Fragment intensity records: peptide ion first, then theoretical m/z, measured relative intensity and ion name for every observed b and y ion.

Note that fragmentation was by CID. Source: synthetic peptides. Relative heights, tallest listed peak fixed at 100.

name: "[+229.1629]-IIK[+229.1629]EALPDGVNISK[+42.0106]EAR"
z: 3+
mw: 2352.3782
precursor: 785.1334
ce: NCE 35
mz_array: [246.1561, 343.2543, 373.2138, 375.1987, 407.3018, 430.2352, 456.3383, 471.8231, 507.3416, 508.2802, 545.3042, 563.8837, 565.7936, 612.4100, 614.3200, 632.3362, 669.9235, 670.8621, 698.4342, 706.3806, 745.4203, 747.9684, 770.9019, 804.9899, 813.5963, 859.4632, 861.5319, 905.0479, 942.6389, 949.5309, 958.5316, 990.1007, 1006.0729, 1013.6760, 1015.5531, 1054.6219, 1090.1405, 1126.7600, 1130.5801, 1227.6328, 1338.8397, 1340.7168, 1411.7540]
intensity_array: [2, 10, 1, 1, 3, 3, 3, 36, 76, 2, 2, 100, 3, 6, 13, 11, 41, 39, 7, 5, 9, 19, 10, 10, 2, 21, 5, 7, 4, 3, 4, 4, 11, 5, 53, 8, 12, 17, 5, 67, 3, 6, 7]
annotation: ["y2", "b1", "y6++", "y3", "b3++", "y7++", "b2", "b4++", "b5++", "y9++", "y4", "b6++", "y10++", "b7++", "y11++", "y5", "b8++", "y12++", "b9++", "y13++", "y6", "b10++", "y14++", "b11++", "b3", "y7", "b12++", "b13++", "b4", "y15++", "y8", "b14++", "y16++", "b5", "y9", "b15++", "b16++", "b6", "y10", "y11", "b8", "y12", "y13"]

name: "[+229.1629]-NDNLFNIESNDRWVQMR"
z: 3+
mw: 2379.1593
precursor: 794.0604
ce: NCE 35
mz_array: [306.1594, 344.2131, 434.2180, 438.2371, 459.2401, 533.2864, 552.7720, 573.2830, 596.2880, 660.8093, 686.3671, 717.3513, 719.3657, 774.3728, 831.4077, 833.4355, 847.9070, 875.4669, 904.4490, 924.4473, 947.4784, 961.4705, 973.9816, 1018.9840, 1038.0109, 1060.5625, 1103.5311, 1104.5367, 1189.6051, 1191.5687, 1390.6801, 1505.7069]
intensity_array: [4, 13, 13, 96, 39, 17, 4, 26, 100, 9, 48, 13, 48, 17, 22, 22, 17, 13, 17, 22, 48, 65, 26, 30, 87, 17, 57, 17, 35, 4, 4, 22]
annotation: ["y2", "b1", "y3", "y6++", "b2", "y4", "y8++", "b3", "y9++", "y10++", "b4", "y11++", "y5", "y12++", "b12++", "b5", "y13++", "y6", "y14++", "b13++", "b6", "y15++", "b14++", "y16++", "b15++", "b7", "b16++", "y8", "b8", "y9", "b10", "b11"]

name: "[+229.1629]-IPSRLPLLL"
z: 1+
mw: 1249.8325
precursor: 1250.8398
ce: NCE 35
mz_array: [440.3070, 455.3228, 527.3391, 568.4069, 683.4402, 724.5080, 796.5242, 811.5400, 893.5770, 908.5928, 1006.6611, 1119.7451]
intensity_array: [1, 5, 3, 3, 56, 7, 28, 2, 3, 41, 26, 100]
annotation: ["b2", "y4", "b3", "y5", "b4", "y6", "b5", "y7", "b6", "y8", "b7", "b8"]

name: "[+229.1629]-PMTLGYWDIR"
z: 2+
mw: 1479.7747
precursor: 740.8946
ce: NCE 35
mz_array: [288.2030, 376.6899, 458.2635, 559.3112, 577.7868, 672.3952, 729.4167, 809.3940, 892.4800, 922.4781, 1023.5258, 1078.5593, 1154.5663, 1193.5863, 1306.6703]
intensity_array: [57, 2, 3, 4, 1, 6, 3, 4, 6, 3, 3, 3, 1, 100, 4]
annotation: ["y2", "y5++", "b2", "b3", "y9++", "b4", "b5", "y6", "b6", "y7", "y8", "b7", "y9", "b8", "b9"]

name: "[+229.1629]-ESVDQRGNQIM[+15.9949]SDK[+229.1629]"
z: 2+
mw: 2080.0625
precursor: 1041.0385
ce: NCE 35
mz_array: [376.2757, 660.3402, 711.3721, 853.4043, 861.9357, 944.4999, 1001.5214, 1421.7368, 1705.8013]
intensity_array: [55, 100, 45, 27, 27, 9, 27, 27, 27]
annotation: ["y1", "b4", "y10++", "b13++", "y13++", "b6", "b7", "y10", "b13"]

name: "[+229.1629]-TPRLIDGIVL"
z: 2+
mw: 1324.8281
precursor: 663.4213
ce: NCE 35
mz_array: [231.1703, 331.2179, 405.7736, 463.2870, 491.7978, 548.3398, 584.3718, 597.8740, 810.5399, 925.5668, 982.5883, 995.6248, 1095.6724, 1194.7407]
intensity_array: [2, 3, 3, 100, 12, 25, 6, 53, 1, 2, 2, 7, 9, 1]
annotation: ["y2", "b1", "b5++", "b6++", "b7++", "b8++", "b3", "b9++", "b5", "b6", "b7", "y9", "b8", "b9"]

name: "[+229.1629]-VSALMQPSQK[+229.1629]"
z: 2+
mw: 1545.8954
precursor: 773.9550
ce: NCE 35
mz_array: [329.2386, 376.2757, 416.2707, 487.3078, 504.3343, 591.3663, 600.3918, 688.4191, 731.4323, 816.4777, 859.4909, 947.5182, 956.5436, 1043.5757, 1060.6022, 1131.6394, 1171.6343, 1218.6714]
intensity_array: [12, 11, 10, 24, 4, 5, 34, 100, 38, 15, 66, 27, 1, 4, 16, 10, 5, 27]
annotation: ["b1", "y1", "b2", "b3", "y2", "y3", "b4", "y4", "b5", "y5", "b6", "y6", "b7", "b8", "y7", "y8", "b9", "y9"]

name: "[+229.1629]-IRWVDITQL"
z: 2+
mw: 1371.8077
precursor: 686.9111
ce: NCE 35
mz_array: [260.1605, 343.2543, 361.2082, 392.7552, 450.2687, 474.2922, 499.3554, 506.8107, 515.7877, 557.3345, 621.3638, 784.5031, 899.5300, 1012.6141, 1030.5680, 1113.6617, 1241.7203]
intensity_array: [2, 4, 3, 3, 100, 1, 5, 10, 2, 22, 84, 6, 21, 17, 4, 16, 2]
annotation: ["y2", "b1", "y3", "b4++", "b5++", "y4", "b2", "b6++", "y8++", "b7++", "b8++", "b4", "b5", "b6", "y8", "b7", "b8"]

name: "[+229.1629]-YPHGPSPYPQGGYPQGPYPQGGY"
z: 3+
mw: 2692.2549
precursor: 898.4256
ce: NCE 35
mz_array: [434.7294, 521.2354, 564.7874, 627.3452, 677.3431, 684.3667, 705.8538, 734.3646, 781.4194, 815.8962, 838.3730, 864.4226, 868.4515, 928.4519, 1063.4844, 1087.0206, 1199.5763, 1256.5978, 1565.7019]
intensity_array: [2, 21, 12, 3, 4, 2, 5, 7, 4, 100, 27, 3, 8, 44, 27, 92, 12, 2, 2]
annotation: ["b6++", "y5", "b8++", "b3", "b10++", "b4", "b11++", "b12++", "b5", "b13++", "y8", "b14++", "b6", "b15++", "y10", "b18++", "b20++", "b22++", "y15"]